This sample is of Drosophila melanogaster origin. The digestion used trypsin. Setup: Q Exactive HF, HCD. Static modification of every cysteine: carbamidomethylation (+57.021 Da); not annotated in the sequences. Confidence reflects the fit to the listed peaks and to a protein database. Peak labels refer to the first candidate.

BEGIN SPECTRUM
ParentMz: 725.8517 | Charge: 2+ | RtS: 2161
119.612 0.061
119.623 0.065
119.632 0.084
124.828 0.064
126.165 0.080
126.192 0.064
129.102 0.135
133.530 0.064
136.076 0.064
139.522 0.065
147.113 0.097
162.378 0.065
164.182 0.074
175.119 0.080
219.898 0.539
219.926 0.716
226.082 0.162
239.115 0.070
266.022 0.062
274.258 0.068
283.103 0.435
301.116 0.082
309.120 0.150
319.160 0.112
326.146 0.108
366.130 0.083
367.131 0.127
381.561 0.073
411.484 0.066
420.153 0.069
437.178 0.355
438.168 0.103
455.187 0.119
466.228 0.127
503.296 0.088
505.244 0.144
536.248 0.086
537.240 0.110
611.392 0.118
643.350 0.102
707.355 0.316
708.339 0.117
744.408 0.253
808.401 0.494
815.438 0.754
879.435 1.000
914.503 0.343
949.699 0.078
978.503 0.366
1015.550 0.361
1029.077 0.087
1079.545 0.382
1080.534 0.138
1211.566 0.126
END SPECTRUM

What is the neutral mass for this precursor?
Take the m/z, subtract 1.00728, multiply what remains by 2, and you get 1449.689 Da.

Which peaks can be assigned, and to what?
175.119 [y1], 503.296 [y4], 707.355 [y6], 808.401 [y7], 879.435 [y8], 978.503 [y9], 1079.545 [y10], 301.116 [b3], 643.350 [y6-CH4SO], 815.438 [y8-CH4SO], 914.503 [y9-CH4SO], 1015.550 [y10-CH4SO], 226.082 [b2-H2O], 283.103 [b3-H2O], 455.187 [b5-H2O]

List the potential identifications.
{"ENGATVATGM(+15.99)VTQR": "99%"}

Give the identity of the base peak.
m/z 879.435 is identified as y8, representing the last 8 residues (ATGMVTQR), charge 1+.

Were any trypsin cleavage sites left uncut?
Zero missed sites.